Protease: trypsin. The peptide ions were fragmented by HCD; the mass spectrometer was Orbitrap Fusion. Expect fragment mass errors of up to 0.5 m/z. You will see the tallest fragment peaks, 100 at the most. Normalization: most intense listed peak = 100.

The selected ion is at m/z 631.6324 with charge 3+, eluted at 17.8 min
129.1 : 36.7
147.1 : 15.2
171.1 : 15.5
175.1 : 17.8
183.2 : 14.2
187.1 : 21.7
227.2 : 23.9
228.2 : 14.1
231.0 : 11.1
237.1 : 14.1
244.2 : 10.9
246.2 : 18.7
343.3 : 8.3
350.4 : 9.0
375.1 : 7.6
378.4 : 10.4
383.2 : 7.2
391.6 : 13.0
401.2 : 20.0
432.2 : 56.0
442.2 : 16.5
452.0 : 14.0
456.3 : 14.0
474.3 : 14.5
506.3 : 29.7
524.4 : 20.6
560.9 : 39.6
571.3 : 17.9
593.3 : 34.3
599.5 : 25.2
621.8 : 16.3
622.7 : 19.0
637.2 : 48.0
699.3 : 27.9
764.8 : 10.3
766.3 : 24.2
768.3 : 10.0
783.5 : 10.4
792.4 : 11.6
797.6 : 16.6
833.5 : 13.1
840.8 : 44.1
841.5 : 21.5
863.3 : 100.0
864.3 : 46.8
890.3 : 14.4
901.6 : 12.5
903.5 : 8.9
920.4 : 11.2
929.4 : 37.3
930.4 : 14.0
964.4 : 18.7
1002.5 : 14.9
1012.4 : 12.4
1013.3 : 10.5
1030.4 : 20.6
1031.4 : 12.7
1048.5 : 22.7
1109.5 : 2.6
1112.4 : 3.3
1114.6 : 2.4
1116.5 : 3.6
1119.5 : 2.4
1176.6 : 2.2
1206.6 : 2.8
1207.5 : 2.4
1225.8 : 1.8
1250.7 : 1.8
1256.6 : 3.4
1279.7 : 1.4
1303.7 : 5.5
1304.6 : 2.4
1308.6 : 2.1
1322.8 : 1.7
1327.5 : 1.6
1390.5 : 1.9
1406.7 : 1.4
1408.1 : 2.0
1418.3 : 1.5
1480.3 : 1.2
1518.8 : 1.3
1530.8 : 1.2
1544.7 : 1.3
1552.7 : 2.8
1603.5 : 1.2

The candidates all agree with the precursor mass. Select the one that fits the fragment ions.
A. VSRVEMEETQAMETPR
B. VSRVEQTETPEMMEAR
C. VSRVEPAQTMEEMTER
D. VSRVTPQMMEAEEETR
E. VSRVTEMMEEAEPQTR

Answer: B, VSRVEQTETPEMMEAR.

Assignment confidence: 99%
Explained peaks:
* 175.1 = y1
* 187.1 = b2
* 246.2 = y2
* 343.3 = b3
* 350.4 = b6 2+
* 375.1 = y3
* 432.2 = y7 2+
* 442.2 = b4
* 456.3 = b8-H2O 2+
* 506.3 = y4
* 571.3 = b5
* 637.2 = y5
* 699.3 = b6
* 766.3 = y6
* 783.5 = b7-NH3
* 863.3 = y7
* 864.3 = y7 isotope
* 929.4 = b8
* 930.4 = b8 isotope
* 964.4 = y8
* 1012.4 = b9-H2O
* 1030.4 = b9
* 1031.4 = b9 isotope
* 1109.5 = b10-H2O
* 1176.6 = y10-H2O
* 1256.6 = b11